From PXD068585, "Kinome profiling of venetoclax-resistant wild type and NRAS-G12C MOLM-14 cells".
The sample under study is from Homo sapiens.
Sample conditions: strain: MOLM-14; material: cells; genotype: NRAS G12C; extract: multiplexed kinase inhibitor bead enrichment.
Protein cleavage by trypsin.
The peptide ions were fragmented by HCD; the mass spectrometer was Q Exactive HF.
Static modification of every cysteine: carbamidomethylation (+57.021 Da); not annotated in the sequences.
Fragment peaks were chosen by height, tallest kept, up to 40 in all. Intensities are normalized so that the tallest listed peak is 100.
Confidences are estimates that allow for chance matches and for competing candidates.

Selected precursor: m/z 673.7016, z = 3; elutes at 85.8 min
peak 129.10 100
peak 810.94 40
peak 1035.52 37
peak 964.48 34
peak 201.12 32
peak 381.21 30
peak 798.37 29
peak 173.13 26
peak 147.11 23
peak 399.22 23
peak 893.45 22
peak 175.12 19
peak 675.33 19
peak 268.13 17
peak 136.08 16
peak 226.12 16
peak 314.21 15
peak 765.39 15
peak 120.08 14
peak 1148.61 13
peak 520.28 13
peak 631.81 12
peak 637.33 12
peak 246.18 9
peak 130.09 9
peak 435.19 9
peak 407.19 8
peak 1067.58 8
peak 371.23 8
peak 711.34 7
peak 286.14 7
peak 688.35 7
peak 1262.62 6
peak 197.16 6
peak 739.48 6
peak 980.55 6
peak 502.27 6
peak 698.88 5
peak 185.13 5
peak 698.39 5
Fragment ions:
129.10,y1-H2O
810.94,y14++
381.21,b3-H2O
147.11,y1
399.22,b3
268.13,b2-H2O
520.28,b9++
246.18,y2
130.09,y1-NH3
1067.58,y9
371.23,a3
286.14,b2
980.55,y8
698.88,y12++ isotope
698.39,y12++
Peptide candidates: {"(+42.01)-DKLPQSQLSHQDLQLVK": "outside chance, 35%"}